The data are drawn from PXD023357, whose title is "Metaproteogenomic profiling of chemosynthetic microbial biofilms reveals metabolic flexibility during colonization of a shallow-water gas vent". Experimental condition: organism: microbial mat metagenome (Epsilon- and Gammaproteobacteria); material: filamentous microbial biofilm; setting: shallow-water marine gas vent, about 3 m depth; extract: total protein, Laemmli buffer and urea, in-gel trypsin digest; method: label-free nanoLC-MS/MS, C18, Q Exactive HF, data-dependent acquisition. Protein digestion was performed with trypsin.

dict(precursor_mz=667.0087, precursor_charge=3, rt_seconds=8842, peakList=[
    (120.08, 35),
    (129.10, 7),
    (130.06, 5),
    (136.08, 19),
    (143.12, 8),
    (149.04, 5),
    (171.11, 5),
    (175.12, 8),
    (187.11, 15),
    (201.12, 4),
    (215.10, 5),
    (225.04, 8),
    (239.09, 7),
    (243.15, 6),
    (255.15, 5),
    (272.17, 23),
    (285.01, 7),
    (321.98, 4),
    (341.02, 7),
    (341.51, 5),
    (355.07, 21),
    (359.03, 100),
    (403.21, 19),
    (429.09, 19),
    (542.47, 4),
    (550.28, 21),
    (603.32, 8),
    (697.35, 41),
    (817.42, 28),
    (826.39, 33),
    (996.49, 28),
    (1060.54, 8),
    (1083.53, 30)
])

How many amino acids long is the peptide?
Residue count: 18.

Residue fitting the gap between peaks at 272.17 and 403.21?
They sit 131.04 apart, and that matches methionine (M) (residue mass 131.04).

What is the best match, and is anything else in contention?
NKGGFVVDVSGLEFFMPR
Certainty: confident, 99%
Alternatives: none

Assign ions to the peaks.
175.12 [y_1], 272.17 [y_2], 403.21 [y_3], 550.28 [y_4], 697.35 [y_5], 826.39 [y_6], 996.49 [y_8], 1083.53 [y_9], 243.15 [b_2], 603.32 [b_6], 817.42 [b_8], 1060.54 [b_11], 255.15 [y_2-NH3], 143.12 [internal GL-CO], 171.11 [internal GL], 187.11 [internal VS], 215.10 [internal VD], 120.08 [imm(F)]

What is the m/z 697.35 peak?
The annotation at m/z 697.35 is y_5, which stands for the last 5 residues (FFMPR), charge 1+.

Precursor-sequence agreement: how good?
Calculated m/z 667.0084 implies an error of +0.5 ppm.

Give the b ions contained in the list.
b2, b6, b8 and b11.

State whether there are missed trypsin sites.
No cut occurred after K2, so the count is 1.